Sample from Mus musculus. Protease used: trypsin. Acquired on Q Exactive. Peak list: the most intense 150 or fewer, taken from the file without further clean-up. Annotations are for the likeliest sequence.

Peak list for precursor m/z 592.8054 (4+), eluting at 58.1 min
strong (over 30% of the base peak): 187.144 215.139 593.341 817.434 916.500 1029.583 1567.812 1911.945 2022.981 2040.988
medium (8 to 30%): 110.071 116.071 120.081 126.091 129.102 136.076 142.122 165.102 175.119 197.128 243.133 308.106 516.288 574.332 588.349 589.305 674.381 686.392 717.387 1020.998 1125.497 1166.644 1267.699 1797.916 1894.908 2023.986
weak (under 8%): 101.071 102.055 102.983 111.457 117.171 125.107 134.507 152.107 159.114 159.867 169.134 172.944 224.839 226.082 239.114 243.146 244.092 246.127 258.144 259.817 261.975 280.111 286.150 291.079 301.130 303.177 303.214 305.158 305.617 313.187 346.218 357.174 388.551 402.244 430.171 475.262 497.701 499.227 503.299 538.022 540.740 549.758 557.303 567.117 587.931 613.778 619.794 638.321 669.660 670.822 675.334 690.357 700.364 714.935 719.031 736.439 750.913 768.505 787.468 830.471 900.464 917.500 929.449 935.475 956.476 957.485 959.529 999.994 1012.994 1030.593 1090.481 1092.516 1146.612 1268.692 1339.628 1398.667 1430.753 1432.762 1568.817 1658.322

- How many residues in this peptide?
  Number of residues: 19.

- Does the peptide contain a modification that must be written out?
  Yes, this peptide carries acetylation on K15.

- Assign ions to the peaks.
  175.12 → y1 +R
303.18 → y2 +Q
402.24 → y3 +V
516.29 → y4 +N
686.39 → y5 +K(+42.01)
817.43 → y6 +M
916.50 → y7 +V
1029.58 → y8 +L
1166.64 → y9 +H
1267.70 → y10 +T
1430.75 → y11 +Y
1567.81 → y12 +H
1797.92 → y14 +TE
1911.95 → y15 +N
956.48 → y15^2+
2040.99 → y16 +E
1021.00 → y16^2+
215.14 → b2 +IT
1339.63 → b11
286.15 → y2-NH3
1894.91 → y15-NH3
2022.98 → y16-H2O
197.13 → b2-H2O
187.14 → a2
226.08 → internal-EN-H2O
239.11 → internal-TH
243.13 → internal-IE
244.09 → internal-EN
301.13 → internal-HY
357.17 → internal-IEN
430.17 → internal-EHY
101.07 → Imm-Q
102.06 → Imm-E
110.07 → Imm-H
126.09 → Imm-K(ac)-NH3
136.08 → Imm-Y
917.50 → y7 isotope
1030.59 → y8 isotope
1268.69 → y10 isotope
1568.82 → y12 isotope
2023.99 → y16-H2O isotope

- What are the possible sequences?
  ITIENTEHYTHLVMK(+42.01)NVQR (99%)

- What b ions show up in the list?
  b2 and b11.

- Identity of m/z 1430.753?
  m/z 1430.753 is due to y11, that is, the last 11 residues (YTHLVMKNVQR), charge 1+.